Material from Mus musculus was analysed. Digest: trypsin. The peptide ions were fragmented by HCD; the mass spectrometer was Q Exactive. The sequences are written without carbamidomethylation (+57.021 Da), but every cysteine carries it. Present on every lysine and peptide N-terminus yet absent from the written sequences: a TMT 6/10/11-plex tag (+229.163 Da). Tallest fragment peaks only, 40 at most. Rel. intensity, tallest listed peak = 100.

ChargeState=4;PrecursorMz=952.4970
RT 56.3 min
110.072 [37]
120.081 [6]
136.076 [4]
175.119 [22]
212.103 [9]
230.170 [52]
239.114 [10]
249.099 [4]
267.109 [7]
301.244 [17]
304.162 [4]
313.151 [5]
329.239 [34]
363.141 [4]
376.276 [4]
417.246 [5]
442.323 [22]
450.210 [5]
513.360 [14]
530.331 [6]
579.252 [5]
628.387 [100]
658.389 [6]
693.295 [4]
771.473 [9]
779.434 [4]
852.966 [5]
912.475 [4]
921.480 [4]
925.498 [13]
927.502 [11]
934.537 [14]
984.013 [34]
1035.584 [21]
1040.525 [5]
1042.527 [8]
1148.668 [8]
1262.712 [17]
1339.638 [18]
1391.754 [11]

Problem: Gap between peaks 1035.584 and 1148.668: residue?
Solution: The gap amounts to 113.084; the matching residue is leucine or isoleucine (L/I) at residue mass 113.084.

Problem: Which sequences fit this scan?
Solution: VLADPSDDTKGFFDPNTHENLTYLQLLER, 99%

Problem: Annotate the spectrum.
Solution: 175.119 -> y1 | 304.162 -> y2 | 417.246 -> y3 | 530.331 -> y4 | 658.389 -> y5 | 771.473 -> y6 | 934.537 -> y7 | 1035.584 -> y8 | 1148.668 -> y9 | 1262.712 -> y10 | 1391.754 -> y11 | 329.239 -> b1 | 442.323 -> b2 | 513.360 -> b3 | 628.387 -> b4 | 927.502 -> b7 | 1042.527 -> b8 | 779.434 -> b11 2+ | 852.966 -> b12 2+ | 984.013 -> b14 2+ | 912.475 -> y15-NH3 2+ | 301.244 -> a1 | 212.103 -> int. PN | 239.114 -> int. TH | 249.099 -> int. HE-H2O | 267.109 -> int. HE | 313.151 -> int. PNT | 450.210 -> int. PNTH | 579.252 -> int. PNTHE | 693.295 -> int. PNTHEN | 110.072 -> Imm-H | 120.081 -> Imm-F | 136.076 -> Imm-Y | 230.170 -> intact tag